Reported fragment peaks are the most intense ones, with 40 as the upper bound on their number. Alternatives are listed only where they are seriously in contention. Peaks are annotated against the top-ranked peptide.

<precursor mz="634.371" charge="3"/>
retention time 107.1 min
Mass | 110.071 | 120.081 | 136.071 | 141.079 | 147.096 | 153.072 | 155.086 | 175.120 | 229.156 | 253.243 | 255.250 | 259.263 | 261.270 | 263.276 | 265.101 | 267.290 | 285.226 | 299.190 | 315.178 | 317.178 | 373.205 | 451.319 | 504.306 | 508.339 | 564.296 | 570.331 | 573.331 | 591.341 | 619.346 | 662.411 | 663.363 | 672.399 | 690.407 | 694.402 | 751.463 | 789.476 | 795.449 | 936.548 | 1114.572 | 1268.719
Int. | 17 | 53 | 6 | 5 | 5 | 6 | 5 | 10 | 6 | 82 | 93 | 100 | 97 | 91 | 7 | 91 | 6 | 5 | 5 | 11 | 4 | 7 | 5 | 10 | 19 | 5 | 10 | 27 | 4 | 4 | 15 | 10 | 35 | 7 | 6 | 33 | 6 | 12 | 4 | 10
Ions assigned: {"451.319": "y1+", "508.339": "y2+", "694.402": "y4+", "795.449": "y5+", "504.306": "b2+", "591.341": "b3+", "690.407": "b4+", "789.476": "b5+", "936.548": "b6+", "573.331": "b3-H2O+", "672.399": "b4-H2O+", "662.411": "a4+", "120.081": "imm. F"}
Best hit: (+304.21)-AQSVVFVATGEGK(+304.21)
Chance of being right: 0.99
PTMs: a TMTpro tag on the N-terminus and a TMTpro tag on K13; Matched intensity: 23%; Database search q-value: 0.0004; Measured neutral mass: 1900.091 Da; Peptide ends: one end was not made by the enzyme

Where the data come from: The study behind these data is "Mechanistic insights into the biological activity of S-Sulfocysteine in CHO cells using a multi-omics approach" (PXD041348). Biological source: Cricetulus griseus. The sample: run type: fraction series; strain: CHO-K1 GS; material: cells; extract: tryptic peptides, high pH reversed-phase fraction; fraction: fraction 3. Protease used: trypsin. Which instrument? timsTOF Pro.